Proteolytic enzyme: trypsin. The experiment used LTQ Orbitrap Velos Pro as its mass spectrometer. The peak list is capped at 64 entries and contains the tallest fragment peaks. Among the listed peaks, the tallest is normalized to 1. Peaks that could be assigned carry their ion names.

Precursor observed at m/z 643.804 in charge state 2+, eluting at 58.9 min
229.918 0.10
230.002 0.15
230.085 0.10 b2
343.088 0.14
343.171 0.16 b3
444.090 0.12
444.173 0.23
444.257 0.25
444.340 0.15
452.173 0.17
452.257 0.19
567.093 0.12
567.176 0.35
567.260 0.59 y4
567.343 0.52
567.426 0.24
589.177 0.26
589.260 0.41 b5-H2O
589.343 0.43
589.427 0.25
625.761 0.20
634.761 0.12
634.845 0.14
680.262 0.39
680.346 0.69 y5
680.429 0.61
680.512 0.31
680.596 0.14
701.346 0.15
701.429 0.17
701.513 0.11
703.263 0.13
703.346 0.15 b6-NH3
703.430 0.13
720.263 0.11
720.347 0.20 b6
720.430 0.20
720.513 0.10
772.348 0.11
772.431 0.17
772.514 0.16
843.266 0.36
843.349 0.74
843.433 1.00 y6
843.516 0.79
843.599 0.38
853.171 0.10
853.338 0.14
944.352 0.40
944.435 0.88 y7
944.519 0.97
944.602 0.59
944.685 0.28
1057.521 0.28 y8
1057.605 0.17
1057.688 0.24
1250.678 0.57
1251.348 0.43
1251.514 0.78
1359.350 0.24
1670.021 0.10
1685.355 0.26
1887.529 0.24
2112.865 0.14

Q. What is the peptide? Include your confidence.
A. DNLTYLDYNR
Estimated confidence: 99%

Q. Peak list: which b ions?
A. b2, b3 and b6.